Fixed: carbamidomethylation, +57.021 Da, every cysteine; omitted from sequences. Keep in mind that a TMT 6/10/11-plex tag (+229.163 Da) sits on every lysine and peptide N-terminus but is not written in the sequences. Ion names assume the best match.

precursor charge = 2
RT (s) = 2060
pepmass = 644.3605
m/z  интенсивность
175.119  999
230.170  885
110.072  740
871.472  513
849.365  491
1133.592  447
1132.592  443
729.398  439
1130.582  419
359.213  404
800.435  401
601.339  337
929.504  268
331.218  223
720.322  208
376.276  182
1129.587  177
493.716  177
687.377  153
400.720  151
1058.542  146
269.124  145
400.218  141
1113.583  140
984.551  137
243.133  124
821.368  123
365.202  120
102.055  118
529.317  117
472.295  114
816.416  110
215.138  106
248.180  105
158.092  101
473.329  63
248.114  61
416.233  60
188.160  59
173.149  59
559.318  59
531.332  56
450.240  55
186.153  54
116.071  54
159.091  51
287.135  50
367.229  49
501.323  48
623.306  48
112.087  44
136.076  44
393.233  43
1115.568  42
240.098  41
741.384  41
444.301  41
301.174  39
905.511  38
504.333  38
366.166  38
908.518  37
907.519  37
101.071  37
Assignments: y1 +R = 175.12; y5 = 559.32; y6 +Q = 687.38; y7 +E = 816.42; y8 +L = 929.50; b1 +E = 359.21; b2 +L = 472.30; b3 +E = 601.34; b4 +Q = 729.40; b5 +A = 800.44; b6 +A = 871.47; b7 +L = 984.55; y1-NH3 = 158.09; y2-NH3 = 287.14; y3-NH3 = 400.22; a1 = 331.22; a2 = 444.30; internal LE-CO = 215.14; internal LE = 243.13; Q immonium = 101.07; E immonium = 102.06; R-NH3 immonium = 112.09; whole tag = 230.17
Likeliest peptide: ELEQAALER (0.99)
Modified residues: only the fixed ones
Chemical formula: C52[13C]4H95N14[15N]O19
Theoretical neutral mass: 1286.7033 Da
Mass error: +2.4 ppm
Backbone bonds with an ion: 8 of 8
Protein match: Coiled-coil domain-containing protein 88B (Ccdc88b, D3ZTC4)
Location: 894-902
Taxon: Rattus norvegicus
Precursor neutral mass: 1286.706 Da

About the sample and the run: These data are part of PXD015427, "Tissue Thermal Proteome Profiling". Sample organism: Rattus norvegicus. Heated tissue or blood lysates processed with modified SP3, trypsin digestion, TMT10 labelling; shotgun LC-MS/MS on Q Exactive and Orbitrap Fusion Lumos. Digestion enzyme: trypsin. Fragmented using HCD.